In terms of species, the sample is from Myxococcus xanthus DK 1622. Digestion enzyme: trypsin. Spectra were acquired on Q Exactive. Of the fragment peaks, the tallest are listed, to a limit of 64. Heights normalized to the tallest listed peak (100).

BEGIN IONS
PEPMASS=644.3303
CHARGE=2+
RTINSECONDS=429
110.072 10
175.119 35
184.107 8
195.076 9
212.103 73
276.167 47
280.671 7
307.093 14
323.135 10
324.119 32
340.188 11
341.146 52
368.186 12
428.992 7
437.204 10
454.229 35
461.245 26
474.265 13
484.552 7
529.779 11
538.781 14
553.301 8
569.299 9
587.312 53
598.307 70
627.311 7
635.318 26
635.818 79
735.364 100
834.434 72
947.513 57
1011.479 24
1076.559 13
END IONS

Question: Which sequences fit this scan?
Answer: NPELVHHNATR
Confidence in the match: near certain, 99%
Other contenders: none found

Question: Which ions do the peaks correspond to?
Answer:
y1 +R: 175.119
y2 +T: 276.167
y4 +NA: 461.245
y5 +H: 598.307
y6 +H: 735.364
y6 2+: 368.186
y7 +V: 834.434
y8 +L: 947.513
y8 2+: 474.265
y9 +E: 1076.559
y9 2+: 538.781
y10 2+ +P: 587.312
b2 +NP: 212.103
b3 +E: 341.146
b4 +L: 454.229
b5 +V: 553.301
y9-H2O 2+: 529.779
b2-NH3: 195.076
b3-H2O: 323.135
b3-NH3: 324.119
b4-NH3: 437.204
a2: 184.107
prec-H2O 2+: 635.318
prec-NH3 2+: 635.818
int(PEL): 340.188
imm. H: 110.072

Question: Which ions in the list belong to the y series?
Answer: y1, y2, y4, y5, y6, y7, y8, y9 and y10.

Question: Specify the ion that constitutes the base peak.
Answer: mz=735.364; ion=y6; description=the last 6 residues (HHNATR), charge 1+

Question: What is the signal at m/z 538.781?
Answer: The signal at m/z 538.781 is annotated y9 2+: the last 9 residues (ELVHHNATR), charge 2+.